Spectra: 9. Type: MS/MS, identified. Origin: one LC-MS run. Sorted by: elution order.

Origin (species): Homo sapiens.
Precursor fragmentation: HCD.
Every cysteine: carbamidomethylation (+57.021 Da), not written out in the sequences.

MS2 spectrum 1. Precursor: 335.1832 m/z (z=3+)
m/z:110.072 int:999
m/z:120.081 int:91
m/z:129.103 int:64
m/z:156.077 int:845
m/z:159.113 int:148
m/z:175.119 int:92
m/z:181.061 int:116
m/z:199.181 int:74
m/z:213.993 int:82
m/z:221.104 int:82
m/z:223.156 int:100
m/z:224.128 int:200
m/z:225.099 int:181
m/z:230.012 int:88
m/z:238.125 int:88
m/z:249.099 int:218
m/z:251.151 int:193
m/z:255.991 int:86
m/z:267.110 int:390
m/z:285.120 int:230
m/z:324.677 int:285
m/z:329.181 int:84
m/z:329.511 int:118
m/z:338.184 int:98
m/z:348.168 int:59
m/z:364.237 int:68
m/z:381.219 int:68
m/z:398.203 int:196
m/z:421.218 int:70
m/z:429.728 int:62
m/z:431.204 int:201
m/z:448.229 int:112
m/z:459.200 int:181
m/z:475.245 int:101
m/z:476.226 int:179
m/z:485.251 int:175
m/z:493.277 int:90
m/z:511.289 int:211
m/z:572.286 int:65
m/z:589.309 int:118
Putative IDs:
* QNLHLIEH | confident
Formula: C44H70N14O13; Theoretical neutral mass: 1002.5247 Da; Precursor mass error: +3.1 ppm; Bond coverage: 6 of 7
Assigned peaks:
ion	m/z
imm H	110.072
y1	156.077
int LH-CO	223.156
b2-H2O	225.099
b4-H2O 2+	238.125
int LH	251.151
y2-H2O	267.110
y2	285.120
y5 2+	324.677
p-H2O 3+	329.181
p-NH3 3+	329.511
b3-H2O	338.184
int LHL	364.237
y6 2+	381.219
y3	398.203
y7-NH3 2+	429.728
b4-H2O	475.245
b4-NH3	476.226
y4-H2O	493.277
y4	511.289
b5-NH3	589.309

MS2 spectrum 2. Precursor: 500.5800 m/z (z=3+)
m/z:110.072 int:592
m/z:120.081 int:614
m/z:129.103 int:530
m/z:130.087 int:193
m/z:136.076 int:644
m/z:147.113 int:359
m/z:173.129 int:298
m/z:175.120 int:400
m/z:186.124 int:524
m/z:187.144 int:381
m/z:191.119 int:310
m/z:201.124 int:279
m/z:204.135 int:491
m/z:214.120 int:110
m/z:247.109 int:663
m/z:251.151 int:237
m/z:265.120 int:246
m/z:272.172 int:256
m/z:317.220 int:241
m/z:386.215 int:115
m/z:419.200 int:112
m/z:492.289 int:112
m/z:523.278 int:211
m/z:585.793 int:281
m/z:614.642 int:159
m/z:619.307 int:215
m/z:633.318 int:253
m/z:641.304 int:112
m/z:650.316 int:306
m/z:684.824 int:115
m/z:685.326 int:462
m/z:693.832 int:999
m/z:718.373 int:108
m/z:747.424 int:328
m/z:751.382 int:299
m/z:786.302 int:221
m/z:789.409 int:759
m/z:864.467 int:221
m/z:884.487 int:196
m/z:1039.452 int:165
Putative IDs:
* ISEDGNHTSLELGK | fairly confident
Formula: C62H102N18O25; Theoretical neutral mass: 1498.7264 Da; Precursor mass error: -5.4 ppm; Bond coverage: 8 of 13
Assigned peaks:
ion	m/z
imm H	110.072
y1-H2O	129.103
y1-NH3	130.087
y1	147.113
a2	173.129
y2-H2O	186.124
b2	201.124
y2	204.135
y3	317.220
y11 2+	585.793
y12-H2O 2+	641.304
y12 2+	650.316
y13-H2O 2+	684.824
y13 2+	693.832
y7	747.424
y8	884.487

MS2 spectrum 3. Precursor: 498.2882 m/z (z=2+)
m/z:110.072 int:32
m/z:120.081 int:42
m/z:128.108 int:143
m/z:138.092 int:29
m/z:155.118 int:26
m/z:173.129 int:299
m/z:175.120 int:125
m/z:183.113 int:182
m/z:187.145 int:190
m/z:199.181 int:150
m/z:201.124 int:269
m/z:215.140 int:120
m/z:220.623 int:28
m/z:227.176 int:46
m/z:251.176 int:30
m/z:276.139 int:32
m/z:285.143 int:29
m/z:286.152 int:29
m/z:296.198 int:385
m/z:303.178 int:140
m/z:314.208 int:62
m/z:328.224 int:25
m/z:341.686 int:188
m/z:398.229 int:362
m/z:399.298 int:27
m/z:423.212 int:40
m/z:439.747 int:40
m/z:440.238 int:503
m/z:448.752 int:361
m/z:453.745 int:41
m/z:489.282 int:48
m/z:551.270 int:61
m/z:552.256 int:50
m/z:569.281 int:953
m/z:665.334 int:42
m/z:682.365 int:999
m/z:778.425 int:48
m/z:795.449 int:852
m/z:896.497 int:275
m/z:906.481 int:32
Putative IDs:
* VTLIEHQR | confident
Formula: C43H74N14O13; Theoretical neutral mass: 994.5560 Da; Precursor mass error: +5.9 ppm; Bond coverage: 7 of 7
Assigned peaks:
ion	m/z
imm H	110.072
a2	173.129
y1	175.120
b2-H2O	183.113
int TL-CO	187.145
int LI-CO	199.181
b2	201.124
int TL	215.140
int LI	227.176
y4-H2O 2+	276.139
y4 2+	285.143
y2-NH3	286.152
b3-H2O	296.198
y2	303.178
b3	314.208
int TLI	328.224
y5 2+	341.686
y6 2+	398.229
y3-NH3	423.212
y7-H2O 2+	439.747
y3	440.238
y7 2+	448.752
p-H2O 2+	489.282
y4-H2O	551.270
y4-NH3	552.256
y4	569.281
y5-NH3	665.334
y5	682.365
y6-NH3	778.425
y6	795.449
y7	896.497

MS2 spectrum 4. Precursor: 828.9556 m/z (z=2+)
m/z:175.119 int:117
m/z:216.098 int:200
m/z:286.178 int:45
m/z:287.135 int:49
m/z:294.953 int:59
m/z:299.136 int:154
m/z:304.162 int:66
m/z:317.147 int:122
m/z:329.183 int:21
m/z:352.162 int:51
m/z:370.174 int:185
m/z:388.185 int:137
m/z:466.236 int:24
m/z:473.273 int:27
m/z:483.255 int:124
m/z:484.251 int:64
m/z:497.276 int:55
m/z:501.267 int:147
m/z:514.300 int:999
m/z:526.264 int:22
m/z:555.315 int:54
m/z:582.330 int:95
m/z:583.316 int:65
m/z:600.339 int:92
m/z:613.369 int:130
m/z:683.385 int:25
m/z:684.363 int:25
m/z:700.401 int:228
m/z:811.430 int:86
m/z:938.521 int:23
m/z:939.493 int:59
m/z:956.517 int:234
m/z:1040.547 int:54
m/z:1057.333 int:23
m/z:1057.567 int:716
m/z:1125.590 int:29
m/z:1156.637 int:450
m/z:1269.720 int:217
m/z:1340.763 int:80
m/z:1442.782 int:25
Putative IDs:
* TNTALVTQQSVPIER | confident
Formula: C70H121N21O25; Theoretical neutral mass: 1655.8842 Da; Precursor mass error: +7.5 ppm; Bond coverage: 11 of 14
Assigned peaks:
ion	m/z
y1	175.119
b2	216.098
int TAL	286.178
y2-NH3	287.135
b3-H2O	299.136
y2	304.162
b3	317.147
int VTQ	329.183
b4-H2O	370.174
b4	388.185
a5	473.273
b5-H2O	483.255
y4-NH3	497.276
b5	501.267
y4	514.300
b6-H2O	582.330
b6-NH3	583.316
b6	600.339
y5	613.369
b7-NH3	684.363
y6	700.401
b8-H2O	811.430
b9-H2O	939.493
y8	956.517
y9-NH3	1040.547
y9	1057.567
b11-H2O	1125.590
y10	1156.637
y11	1269.720
y12	1340.763

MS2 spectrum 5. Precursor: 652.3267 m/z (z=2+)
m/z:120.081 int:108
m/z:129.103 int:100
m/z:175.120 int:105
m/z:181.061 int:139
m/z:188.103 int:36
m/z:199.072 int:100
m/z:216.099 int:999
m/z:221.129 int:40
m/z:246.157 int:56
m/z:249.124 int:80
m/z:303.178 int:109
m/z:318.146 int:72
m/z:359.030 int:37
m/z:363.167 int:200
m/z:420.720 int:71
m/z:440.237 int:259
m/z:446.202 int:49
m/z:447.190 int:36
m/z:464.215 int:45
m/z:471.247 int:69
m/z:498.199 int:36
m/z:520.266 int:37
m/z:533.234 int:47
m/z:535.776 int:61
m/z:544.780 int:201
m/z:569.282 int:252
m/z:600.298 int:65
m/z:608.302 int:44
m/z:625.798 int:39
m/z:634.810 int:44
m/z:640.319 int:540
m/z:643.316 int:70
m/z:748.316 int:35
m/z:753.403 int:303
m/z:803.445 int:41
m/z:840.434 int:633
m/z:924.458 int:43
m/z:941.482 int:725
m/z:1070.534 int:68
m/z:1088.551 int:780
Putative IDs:
* SQFTSLAEHQR | confident
Formula: C55H86N18O19; Theoretical neutral mass: 1302.6317 Da; Precursor mass error: +5.5 ppm; Bond coverage: 9 of 10
Assigned peaks:
ion	m/z
imm F	120.081
y1	175.120
a2	188.103
b2-NH3	199.072
b2	216.099
int FT-CO	221.129
int FT	249.124
y2	303.178
b3	363.167
y7 2+	420.720
y3	440.237
b4-H2O	446.202
b4-NH3	447.190
b4	464.215
y8 2+	471.247
b5-H2O	533.234
y9-H2O 2+	535.776
y9 2+	544.780
y4	569.282
y10-NH3 2+	600.298
y5	640.319
p-H2O 2+	643.316
y6	753.403
y7	840.434
y8-NH3	924.458
y8	941.482
y9-H2O	1070.534
y9	1088.551

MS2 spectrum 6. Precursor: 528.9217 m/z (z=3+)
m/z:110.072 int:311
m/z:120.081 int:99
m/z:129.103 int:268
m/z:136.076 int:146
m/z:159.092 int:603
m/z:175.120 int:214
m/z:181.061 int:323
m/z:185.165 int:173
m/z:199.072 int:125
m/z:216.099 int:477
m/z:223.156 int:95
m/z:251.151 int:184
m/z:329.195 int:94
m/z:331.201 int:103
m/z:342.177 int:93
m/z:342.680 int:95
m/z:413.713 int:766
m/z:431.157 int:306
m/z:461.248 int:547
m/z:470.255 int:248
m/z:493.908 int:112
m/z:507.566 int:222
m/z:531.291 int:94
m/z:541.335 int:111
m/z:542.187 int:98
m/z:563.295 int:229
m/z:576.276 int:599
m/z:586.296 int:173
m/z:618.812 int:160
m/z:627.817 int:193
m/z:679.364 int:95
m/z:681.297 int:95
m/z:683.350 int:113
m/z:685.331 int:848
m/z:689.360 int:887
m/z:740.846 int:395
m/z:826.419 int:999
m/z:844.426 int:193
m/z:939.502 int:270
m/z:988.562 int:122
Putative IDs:
* SQDEWLHLDSAQR | confident
Formula: C67H101N21O24; Theoretical neutral mass: 1583.7328 Da; Precursor mass error: +6.6 ppm; Bond coverage: 9 of 12
Assigned peaks:
ion	m/z
imm H	110.072
imm W	159.092
y1	175.120
b2-NH3	199.072
b2	216.099
int LH-CO	223.156
int LH	251.151
y7 2+	413.713
int DEW	431.157
y4	461.248
y8 2+	470.255
y9 2+	563.295
y5	576.276
y10-H2O 2+	618.812
y10 2+	627.817
y11 2+	685.331
y6	689.360
y12-NH3 2+	740.846
y7	826.419
y8	939.502

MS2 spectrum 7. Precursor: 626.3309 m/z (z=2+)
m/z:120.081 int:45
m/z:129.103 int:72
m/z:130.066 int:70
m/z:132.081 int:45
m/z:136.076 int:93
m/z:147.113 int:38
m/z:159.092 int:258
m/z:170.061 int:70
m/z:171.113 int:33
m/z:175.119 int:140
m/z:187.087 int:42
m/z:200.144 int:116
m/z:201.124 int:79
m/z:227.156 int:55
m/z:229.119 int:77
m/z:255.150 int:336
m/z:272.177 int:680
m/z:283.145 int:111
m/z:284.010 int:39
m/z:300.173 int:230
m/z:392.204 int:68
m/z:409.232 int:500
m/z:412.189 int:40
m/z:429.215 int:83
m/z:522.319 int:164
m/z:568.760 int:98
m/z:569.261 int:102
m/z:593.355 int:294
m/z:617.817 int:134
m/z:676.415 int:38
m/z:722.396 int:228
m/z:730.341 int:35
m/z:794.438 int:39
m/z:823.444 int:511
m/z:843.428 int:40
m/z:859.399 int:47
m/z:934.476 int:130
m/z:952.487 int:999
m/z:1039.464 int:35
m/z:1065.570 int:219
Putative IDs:
* WLETEALPHR | confident
Formula: C57H86N16O16; Theoretical neutral mass: 1250.6408 Da; Precursor mass error: +5.2 ppm; Bond coverage: 8 of 9
Assigned peaks:
ion	m/z
imm W	159.092
y1	175.119
a2	272.177
b2	300.173
y3-NH3	392.204
y3	409.232
b3	429.215
y4	522.319
y5	593.355
p-NH3 2+	617.817
y6	722.396
b6	730.341
y7	823.444
b7	843.428
y8-H2O	934.476
y8	952.487
y9	1065.570

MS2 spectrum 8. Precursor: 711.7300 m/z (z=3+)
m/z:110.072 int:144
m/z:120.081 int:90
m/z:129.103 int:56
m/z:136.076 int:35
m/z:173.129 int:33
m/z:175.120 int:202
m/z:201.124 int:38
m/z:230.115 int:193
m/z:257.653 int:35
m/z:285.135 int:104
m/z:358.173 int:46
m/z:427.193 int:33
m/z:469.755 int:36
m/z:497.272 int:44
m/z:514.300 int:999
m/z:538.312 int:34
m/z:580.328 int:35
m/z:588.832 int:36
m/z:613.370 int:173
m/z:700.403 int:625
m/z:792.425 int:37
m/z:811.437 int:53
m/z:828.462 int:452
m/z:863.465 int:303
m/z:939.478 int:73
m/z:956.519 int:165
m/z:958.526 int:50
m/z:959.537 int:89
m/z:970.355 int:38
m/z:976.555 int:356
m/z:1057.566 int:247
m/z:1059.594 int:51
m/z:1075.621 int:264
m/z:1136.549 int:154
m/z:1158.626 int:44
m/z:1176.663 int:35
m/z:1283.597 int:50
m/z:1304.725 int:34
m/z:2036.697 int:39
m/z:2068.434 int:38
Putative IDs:
* KSLFTNTALVTQQSVPIER via the M+1 peak | fairly confident
Formula: C94H158N26O30; Theoretical neutral mass: 2131.1637 Da; Bond coverage: 10 of 18
Assigned peaks:
ion	m/z
imm F	120.081
int SL-CO	173.129
y1	175.120
int SL	201.124
int TQ	230.115
y4 2+	257.653
int TQQ	358.173
y8-H2O 2+	469.755
y4-NH3	497.272
y4	514.300
b10 2+	538.312
b11-NH3 2+	580.328
b11 2+	588.832
y5	613.370
y6	700.403
b7	792.425
y7-NH3	811.437
y7	828.462
b8	863.465
y8	956.519
b9	976.555
y9	1057.566
b10	1075.621
b11	1176.663
b12	1304.725

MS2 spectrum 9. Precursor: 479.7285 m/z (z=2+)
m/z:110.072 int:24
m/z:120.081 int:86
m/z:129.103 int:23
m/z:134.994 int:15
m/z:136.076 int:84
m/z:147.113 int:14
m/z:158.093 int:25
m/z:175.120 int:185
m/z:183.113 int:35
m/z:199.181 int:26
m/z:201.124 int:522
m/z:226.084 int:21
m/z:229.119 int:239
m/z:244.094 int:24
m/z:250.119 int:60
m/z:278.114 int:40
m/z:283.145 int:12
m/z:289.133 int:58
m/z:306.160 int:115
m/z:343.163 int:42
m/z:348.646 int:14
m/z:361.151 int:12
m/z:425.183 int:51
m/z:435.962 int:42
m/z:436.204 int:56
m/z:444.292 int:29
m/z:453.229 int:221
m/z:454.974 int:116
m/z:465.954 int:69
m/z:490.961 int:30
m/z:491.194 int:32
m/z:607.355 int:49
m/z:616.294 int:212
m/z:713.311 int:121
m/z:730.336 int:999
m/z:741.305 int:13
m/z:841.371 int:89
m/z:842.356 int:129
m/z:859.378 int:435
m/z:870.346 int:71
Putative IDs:
* VENYFMR | confident
Formula: C43H63N11O12S; Theoretical neutral mass: 957.4378 Da; Precursor mass error: +4.8 ppm; Bond coverage: 6 of 6
Assigned peaks:
ion	m/z
imm F	120.081
imm Y	136.076
y1-NH3	158.093
y1	175.120
a2	201.124
int EN-H2O	226.084
b2	229.119
int EN	244.094
int NY-CO	250.119
int NY	278.114
y2-NH3	289.133
y2	306.160
b3	343.163
int NYF	425.183
y3-NH3	436.204
y3	453.229
y4	616.294
y5-NH3	713.311
y5	730.336
y6-H2O	841.371
y6-NH3	842.356
y6	859.378